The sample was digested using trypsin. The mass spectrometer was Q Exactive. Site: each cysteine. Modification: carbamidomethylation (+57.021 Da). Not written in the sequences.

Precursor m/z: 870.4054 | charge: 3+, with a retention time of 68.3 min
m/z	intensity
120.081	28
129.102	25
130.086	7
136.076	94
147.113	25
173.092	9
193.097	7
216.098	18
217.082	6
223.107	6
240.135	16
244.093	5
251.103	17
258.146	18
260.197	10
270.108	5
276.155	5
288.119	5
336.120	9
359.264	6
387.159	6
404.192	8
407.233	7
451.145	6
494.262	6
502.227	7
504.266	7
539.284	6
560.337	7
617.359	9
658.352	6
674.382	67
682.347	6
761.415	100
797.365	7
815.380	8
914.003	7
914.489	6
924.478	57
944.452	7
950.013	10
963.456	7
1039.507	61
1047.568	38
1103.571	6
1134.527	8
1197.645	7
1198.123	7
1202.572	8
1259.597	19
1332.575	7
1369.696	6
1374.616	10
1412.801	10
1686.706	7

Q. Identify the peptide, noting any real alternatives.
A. EKEGLEEFTATDGYDYSGGSNVLK 0.99

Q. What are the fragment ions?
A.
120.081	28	imm(F)
129.102	25	y1-H2O
130.086	7	y1-NH3
136.076	94	imm(Y)
147.113	25	y1
173.092	9	int. TA
193.097	7	unassigned
216.098	18	unassigned
217.082	6	int. TD
223.107	6	int. YS-CO
240.135	16	b2-H2O
244.093	5	unassigned
251.103	17	int. YS
258.146	18	b2
260.197	10	y2
270.108	5	int. ATD-H2O
276.155	5	unassigned
288.119	5	int. ATD
336.120	9	int. DGY
359.264	6	y3
387.159	6	unassigned
404.192	8	unassigned
407.233	7	unassigned
451.145	6	int. DGYD
494.262	6	unassigned
502.227	7	unassigned
504.266	7	unassigned
539.284	6	b5-H2O
560.337	7	y5
617.359	9	y6
658.352	6	unassigned
674.382	67	y7
682.347	6	unassigned
761.415	100	y8
797.365	7	b7-H2O
815.380	8	b7
914.003	7	unassigned
914.489	6	unassigned
924.478	57	y9
944.452	7	b8-H2O
950.013	10	unassigned
963.456	7	unassigned
1039.507	61	y10
1047.568	38	unassigned
1103.571	6	unassigned
1134.527	8	b10
1197.645	7	unassigned
1198.123	7	unassigned
1202.572	8	y11
1259.597	19	y12
1332.575	7	b12-H2O
1369.696	6	unassigned
1374.616	10	y13
1412.801	10	unassigned
1686.706	7	unassigned

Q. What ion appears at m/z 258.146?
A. The peak at m/z 258.146 is assigned to b2, which represents the first 2 residues (EK), charge 1+.

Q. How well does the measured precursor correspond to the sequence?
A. theoretical_mz=870.4012; error=+4.9 ppm.